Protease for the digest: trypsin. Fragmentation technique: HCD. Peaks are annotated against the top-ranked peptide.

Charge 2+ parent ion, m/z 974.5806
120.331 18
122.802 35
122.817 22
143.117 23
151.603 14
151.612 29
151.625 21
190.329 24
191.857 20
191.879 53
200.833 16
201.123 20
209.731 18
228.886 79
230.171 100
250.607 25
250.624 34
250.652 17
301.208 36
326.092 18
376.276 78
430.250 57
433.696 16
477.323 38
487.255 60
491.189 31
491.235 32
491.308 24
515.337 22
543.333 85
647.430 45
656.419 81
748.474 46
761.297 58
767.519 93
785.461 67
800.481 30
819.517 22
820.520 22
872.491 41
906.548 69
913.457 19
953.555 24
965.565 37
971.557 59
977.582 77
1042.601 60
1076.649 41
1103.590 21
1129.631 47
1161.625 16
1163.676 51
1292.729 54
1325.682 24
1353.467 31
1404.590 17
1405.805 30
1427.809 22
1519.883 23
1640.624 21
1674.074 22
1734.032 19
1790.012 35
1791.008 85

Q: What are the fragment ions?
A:
mz,ion
230.171,intact tag
301.208,b(1)
376.276,y(1)
430.250,b(2)
477.323,y(2)
515.337,a(3)
543.333,b(3)
647.430,y(4)
656.419,b(4)
748.474,y(5)
785.461,b(5)
819.517,y(6)
820.520,y(6) iso1
872.491,b(6)
906.548,y(7)
953.555,b(7)-18
965.565,p-18(2+)
971.557,b(7)
977.582,y(8)
1042.601,b(8)
1076.649,y(9)
1129.631,b(9)
1163.676,y(10)
1292.729,y(11)
1405.805,y(12)

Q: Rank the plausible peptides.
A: (tmt)-AELIESVASATGLTK(tmt)
Match confidence: 90%

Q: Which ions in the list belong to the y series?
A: y1, y2, y4, y5, y6, y7, y8, y9, y10, y11 and y12.